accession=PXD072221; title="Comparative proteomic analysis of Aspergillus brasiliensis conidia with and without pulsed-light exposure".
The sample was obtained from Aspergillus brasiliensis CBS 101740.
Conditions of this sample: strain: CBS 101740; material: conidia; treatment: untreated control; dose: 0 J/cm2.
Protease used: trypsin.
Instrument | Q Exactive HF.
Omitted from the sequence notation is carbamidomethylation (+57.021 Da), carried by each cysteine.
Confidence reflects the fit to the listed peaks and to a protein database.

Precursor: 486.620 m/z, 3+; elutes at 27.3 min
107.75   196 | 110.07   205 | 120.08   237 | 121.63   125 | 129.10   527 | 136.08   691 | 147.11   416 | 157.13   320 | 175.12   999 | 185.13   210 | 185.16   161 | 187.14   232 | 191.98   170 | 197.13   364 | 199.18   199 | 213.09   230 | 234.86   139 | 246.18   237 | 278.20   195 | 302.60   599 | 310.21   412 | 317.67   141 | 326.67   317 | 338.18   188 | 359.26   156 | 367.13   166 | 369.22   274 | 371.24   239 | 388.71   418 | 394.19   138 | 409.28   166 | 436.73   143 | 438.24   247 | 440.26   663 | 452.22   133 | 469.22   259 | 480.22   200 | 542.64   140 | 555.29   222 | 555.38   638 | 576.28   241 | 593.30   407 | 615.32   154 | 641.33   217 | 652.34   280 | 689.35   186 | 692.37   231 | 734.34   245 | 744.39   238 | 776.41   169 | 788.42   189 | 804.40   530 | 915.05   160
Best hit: KRPDSGYVPVLVK
Est. probability: 99%
Molecular formula: C67H112N18O18
Calculated monoisotopic mass: 1456.8402 Da
Share of listed intensity explained: 29%
Backbone bonds with an ion: 6 of 12
Species: Aspergillus brasiliensis
Measured neutral mass: 1456.838 Da
Order not fixed by the main ion series: K1-G6, P9-V10
Explained peaks: {"Y immonium": 136.08, "y(5)": 555.38, "b(7)": 804.40, "y(1)-H2O": 129.10, "y(1)": 147.11, "internal PVL": 310.21, "y(2)": 246.18, "b(6)": 641.33, "y(5)++": 278.20, "internal VPVL": 409.28, "y(3)": 359.26, "b(7)-NH3++": 394.19}